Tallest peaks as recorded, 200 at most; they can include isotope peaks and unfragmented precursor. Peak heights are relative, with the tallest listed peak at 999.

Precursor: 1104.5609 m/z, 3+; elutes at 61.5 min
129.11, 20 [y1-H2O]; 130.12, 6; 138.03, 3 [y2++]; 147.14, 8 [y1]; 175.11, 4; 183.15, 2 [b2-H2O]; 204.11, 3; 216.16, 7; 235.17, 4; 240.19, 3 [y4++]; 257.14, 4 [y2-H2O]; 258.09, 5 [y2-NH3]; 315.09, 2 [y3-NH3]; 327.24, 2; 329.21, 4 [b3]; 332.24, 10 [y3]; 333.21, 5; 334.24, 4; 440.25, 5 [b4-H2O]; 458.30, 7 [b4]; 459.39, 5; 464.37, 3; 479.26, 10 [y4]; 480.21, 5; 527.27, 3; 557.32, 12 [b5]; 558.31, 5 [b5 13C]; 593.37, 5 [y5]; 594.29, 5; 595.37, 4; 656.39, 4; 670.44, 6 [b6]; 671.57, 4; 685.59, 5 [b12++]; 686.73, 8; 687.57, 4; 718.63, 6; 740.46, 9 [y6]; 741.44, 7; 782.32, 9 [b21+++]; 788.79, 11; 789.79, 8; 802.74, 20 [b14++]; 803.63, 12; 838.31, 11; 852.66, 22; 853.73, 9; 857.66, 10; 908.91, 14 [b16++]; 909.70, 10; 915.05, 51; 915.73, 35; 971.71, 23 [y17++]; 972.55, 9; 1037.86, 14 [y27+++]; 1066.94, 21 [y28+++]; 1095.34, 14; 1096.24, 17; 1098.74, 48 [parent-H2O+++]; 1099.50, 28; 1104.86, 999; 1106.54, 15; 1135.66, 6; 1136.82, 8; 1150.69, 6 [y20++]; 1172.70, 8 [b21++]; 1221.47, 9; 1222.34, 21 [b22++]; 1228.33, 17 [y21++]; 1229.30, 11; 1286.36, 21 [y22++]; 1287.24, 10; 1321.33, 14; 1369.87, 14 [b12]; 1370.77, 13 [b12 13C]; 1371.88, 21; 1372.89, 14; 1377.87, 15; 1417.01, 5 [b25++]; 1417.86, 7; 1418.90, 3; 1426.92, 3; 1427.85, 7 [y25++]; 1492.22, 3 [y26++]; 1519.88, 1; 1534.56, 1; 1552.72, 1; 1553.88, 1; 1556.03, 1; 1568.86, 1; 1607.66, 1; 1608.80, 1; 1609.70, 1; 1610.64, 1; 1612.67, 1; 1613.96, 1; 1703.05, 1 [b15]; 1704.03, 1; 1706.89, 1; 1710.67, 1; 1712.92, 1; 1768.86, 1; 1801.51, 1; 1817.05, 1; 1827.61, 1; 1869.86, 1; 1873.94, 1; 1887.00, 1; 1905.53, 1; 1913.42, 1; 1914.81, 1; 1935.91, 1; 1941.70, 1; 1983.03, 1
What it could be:
- ISKEVLADRPLFPHVLCHNCAVEFNFGQK	99%
Elemental formula: C150H231N41O40S2
Calculated mass: 3310.6743 Da
Precursor error: -4.1 ppm
Explained intensity: 21%
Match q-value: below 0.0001
Organism: Mus musculus
Observed mass: 3310.661 Da
Stretches of unproven order: P10-F12, P13-H14, C17-A21

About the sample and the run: Derived from Mus musculus. Sample conditions: strain: TX1072 female embryonic stem cell line or derived clone; material: embryonic stem cell nuclear extract; extract: anti-FLAG immunoprecipitation, on-bead digest. Digestion of the proteins employed trypsin. The spectra come from Orbitrap Fusion, and fragmentation was by HCD. Fragment m/z values are accurate only to about 0.5.